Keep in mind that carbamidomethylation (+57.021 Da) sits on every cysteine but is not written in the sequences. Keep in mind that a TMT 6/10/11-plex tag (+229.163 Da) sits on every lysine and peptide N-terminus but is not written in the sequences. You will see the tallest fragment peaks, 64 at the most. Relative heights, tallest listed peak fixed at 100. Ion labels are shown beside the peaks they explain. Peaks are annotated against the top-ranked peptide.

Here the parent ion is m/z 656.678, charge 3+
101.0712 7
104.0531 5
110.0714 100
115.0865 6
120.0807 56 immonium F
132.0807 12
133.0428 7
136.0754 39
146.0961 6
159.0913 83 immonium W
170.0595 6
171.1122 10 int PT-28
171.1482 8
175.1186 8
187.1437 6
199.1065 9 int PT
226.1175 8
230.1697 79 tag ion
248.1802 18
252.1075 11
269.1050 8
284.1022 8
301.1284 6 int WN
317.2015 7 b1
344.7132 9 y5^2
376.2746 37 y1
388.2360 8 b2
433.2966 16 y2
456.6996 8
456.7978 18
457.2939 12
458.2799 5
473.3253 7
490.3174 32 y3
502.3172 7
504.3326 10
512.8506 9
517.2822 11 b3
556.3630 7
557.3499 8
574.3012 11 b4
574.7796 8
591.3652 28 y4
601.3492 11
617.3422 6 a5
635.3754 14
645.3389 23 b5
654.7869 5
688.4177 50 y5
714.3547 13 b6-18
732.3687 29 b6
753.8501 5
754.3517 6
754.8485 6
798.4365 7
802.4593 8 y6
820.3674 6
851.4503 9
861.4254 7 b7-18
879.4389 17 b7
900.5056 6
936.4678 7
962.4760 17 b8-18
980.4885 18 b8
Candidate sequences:
- SAEGASFTWNPTGGK: secure
Calculated mass: 1967.0154 Da
Share of listed intensity explained: 57%
Precursor neutral mass: 1967.012 Da
Residues whose order the peaks leave open: none

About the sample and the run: Sample source (organism): Bos taurus. Plasma proteins reduced (DTT), alkylated (IAA), acetone-precipitated, trypsin-digested, TMT 10plex labelled with a pooled internal standard (126); nano-LC C18 120 min gradient, Q Exactive Plus, positive mode, DDA Top8, HCD. Recorded for this sample: strain: Holstein; material: blood plasma. The digesting enzyme was trypsin. The instrument was Q Exactive Plus.